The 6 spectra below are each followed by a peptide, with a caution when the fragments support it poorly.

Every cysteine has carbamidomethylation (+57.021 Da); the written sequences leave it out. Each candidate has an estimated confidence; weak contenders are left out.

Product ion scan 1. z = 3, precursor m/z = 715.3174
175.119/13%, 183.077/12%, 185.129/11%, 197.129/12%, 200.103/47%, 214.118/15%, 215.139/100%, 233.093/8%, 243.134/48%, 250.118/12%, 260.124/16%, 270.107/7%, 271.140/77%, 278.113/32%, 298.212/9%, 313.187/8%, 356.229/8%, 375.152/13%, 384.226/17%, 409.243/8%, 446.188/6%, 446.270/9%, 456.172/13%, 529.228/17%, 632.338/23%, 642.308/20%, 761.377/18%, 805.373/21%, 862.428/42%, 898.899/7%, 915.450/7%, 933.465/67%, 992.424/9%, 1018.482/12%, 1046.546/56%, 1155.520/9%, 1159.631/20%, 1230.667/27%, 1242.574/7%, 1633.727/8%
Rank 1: unassigned
Observed mass: 2142.930 Da

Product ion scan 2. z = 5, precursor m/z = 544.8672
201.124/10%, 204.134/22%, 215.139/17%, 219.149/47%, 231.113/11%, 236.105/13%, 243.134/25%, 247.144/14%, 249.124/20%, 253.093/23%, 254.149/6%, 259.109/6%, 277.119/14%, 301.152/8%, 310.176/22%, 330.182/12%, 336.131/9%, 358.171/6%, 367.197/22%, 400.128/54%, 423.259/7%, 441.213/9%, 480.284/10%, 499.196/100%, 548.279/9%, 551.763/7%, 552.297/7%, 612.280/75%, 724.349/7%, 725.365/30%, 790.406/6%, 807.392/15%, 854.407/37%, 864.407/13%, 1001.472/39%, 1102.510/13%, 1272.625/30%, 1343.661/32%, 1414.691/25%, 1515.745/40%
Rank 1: none found
Observed mass: 2719.300 Da

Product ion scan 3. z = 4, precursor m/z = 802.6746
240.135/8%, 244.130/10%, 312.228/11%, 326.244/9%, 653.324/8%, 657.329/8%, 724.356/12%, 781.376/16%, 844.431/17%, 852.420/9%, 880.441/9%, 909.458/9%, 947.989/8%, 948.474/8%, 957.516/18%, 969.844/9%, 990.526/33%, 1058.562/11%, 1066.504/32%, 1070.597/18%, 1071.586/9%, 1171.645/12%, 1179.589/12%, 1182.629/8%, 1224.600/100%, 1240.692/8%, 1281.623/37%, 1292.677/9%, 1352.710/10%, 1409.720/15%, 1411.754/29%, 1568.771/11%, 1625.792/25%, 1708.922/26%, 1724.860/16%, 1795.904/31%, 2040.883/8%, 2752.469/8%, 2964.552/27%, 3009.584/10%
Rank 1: not identified
Observed mass: 3206.669 Da

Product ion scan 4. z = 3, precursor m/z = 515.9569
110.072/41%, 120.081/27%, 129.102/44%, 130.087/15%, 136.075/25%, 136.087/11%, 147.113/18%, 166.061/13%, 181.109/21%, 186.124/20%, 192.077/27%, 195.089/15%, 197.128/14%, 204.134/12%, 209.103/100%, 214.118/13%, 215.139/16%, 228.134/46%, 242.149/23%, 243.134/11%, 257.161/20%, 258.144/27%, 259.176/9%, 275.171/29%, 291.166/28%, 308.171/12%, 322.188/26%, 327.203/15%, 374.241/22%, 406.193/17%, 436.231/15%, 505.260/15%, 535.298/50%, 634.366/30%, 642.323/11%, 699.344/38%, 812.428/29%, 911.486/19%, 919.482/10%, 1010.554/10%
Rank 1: no confident match
Observed mass: 1544.849 Da

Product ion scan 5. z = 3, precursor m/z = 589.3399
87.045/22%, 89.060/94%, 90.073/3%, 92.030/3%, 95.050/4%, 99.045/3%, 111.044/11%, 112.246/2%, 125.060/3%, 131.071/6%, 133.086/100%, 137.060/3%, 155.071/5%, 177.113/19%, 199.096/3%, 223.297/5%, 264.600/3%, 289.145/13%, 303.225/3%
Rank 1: unidentified
Observed mass: 1764.998 Da

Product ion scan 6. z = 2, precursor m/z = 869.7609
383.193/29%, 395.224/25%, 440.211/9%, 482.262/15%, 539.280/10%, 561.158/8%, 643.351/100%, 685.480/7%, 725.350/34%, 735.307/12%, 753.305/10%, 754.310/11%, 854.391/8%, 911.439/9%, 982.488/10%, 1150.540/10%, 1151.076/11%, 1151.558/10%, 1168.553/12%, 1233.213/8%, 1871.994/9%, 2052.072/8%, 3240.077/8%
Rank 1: not identified
Observed mass: 1737.507 Da

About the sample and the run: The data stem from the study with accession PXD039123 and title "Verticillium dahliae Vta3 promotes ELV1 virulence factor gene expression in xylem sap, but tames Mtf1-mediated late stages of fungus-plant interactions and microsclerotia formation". Taxon: Verticillium dahliae JR2. Mycelium grown 5 days in potato dextrose medium; protein extraction, GFP-Trap agarose pull-down, chloroform-methanol extraction, trypsin digest with RapiGest, StageTip cleanup; nanoLC-MS/MS on Q Exactive HF (HCD), MaxQuant/Perseus label-free analysis. The proteins were cleaved with trypsin. These spectra were measured on Q Exactive HF. These are deconvoluted peaks, so an ion of higher charge, the precursor included, can appear at its 1+ m/z.